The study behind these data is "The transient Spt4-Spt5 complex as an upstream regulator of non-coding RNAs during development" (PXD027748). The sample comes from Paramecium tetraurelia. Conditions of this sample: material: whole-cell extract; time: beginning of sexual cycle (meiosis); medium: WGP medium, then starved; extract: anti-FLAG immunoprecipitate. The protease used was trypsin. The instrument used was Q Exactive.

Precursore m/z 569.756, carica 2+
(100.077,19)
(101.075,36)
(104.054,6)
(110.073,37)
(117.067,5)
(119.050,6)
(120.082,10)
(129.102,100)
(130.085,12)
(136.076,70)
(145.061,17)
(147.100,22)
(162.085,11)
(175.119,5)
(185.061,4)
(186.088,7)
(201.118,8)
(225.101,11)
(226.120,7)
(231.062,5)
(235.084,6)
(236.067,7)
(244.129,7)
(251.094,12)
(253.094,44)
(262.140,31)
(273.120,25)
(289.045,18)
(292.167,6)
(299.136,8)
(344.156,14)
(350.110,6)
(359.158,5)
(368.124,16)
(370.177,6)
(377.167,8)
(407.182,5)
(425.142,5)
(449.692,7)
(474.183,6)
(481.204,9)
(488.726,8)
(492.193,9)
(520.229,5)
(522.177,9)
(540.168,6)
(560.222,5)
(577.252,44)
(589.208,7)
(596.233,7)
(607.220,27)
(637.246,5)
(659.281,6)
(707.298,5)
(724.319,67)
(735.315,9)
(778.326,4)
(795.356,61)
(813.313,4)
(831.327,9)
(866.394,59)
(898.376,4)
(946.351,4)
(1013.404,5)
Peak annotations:
ion	m/z
y1	175.12
y4	520.23
y5	577.25
y6	724.32
y7	795.36
y8	866.39
b2	145.06
b3	273.12
b4	344.16
y5-NH3	560.22
y6-NH3	707.30
y7-NH3	778.33
a2	117.07
imm. F	120.08
Assignment: SGQAAFGNQCR (very strong, 99%)
Formula: C45H71N17O16S | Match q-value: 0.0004 | From protein: Large ribosomal subunit protein uL4 (GSPATT00023827001, Q3SEA6) | Residues: 88-98 | Protein's organism: Paramecium tetraurelia | Precursor neutral mass: 1137.497 Da | Order taken from the database: S1-G2, N8-C10